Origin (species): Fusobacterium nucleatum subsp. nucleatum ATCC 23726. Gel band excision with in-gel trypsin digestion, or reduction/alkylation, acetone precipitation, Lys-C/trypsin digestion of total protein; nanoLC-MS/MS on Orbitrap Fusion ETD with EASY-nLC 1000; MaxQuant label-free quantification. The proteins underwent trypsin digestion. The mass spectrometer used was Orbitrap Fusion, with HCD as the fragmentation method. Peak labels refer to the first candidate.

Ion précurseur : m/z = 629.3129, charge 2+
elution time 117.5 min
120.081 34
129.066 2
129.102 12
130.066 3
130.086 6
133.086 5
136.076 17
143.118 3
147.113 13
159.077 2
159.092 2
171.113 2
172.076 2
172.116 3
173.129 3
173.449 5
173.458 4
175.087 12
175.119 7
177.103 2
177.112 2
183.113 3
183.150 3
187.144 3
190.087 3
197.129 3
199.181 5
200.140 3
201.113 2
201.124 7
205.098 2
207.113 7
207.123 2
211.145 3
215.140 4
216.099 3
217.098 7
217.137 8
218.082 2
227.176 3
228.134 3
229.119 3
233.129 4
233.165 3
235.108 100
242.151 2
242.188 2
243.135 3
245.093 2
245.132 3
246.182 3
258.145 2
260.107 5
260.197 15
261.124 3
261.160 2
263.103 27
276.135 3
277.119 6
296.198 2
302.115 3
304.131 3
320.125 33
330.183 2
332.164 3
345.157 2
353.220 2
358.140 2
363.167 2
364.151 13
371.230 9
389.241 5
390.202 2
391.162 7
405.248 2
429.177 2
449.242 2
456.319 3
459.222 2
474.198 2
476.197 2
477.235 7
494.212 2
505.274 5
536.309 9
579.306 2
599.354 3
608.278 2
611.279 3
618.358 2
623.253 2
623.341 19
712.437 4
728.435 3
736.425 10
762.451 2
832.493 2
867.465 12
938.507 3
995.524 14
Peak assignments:
ion	m/z
y1 +K	147.11
y2 +L	260.20
y3 +E	389.24
y4 +F	536.31
y5 +S	623.34
y6 +I	736.43
y7 +M	867.47
y8 +A	938.51
y9 +G	995.52
b2 +DF	263.10
b3 +G	320.13
b4 +A	391.16
y1-H2O	129.10
y1-NH3	130.09
y2-H2O	242.19
y3-H2O	371.23
b2-H2O	245.09
b3-H2O	302.12
a2	235.11
a4	363.17
internal-GA	129.07
internal-IS-CO	173.13
internal-FG-CO	177.10
internal-IS-H2O	183.11
internal-IS	201.12
internal-FG	205.10
internal-EL-CO	215.14
internal-MI-CO	217.14
internal-EL	243.14
internal-MI	245.13
internal-GAM	260.11
internal-FGA	276.14
internal-FE	277.12
internal-MIS	332.16
internal-SFE	364.15
internal-FEL	390.20
internal-ISFE	477.24
immonium F	120.08
Proposed peptides:
* DFGAMISFELK, very strong
PTMs: none
Formula: C58H88N12O17S
Theoretical neutral mass: 1256.6111 Da
Error: +0.1 ppm
Intensity explained: 67%
Bonds covered: 9 of 10
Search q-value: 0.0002
Protein's organism: Fusobacterium nucleatum
Observed mass: 1256.611 Da
Order taken from the database: D1-F2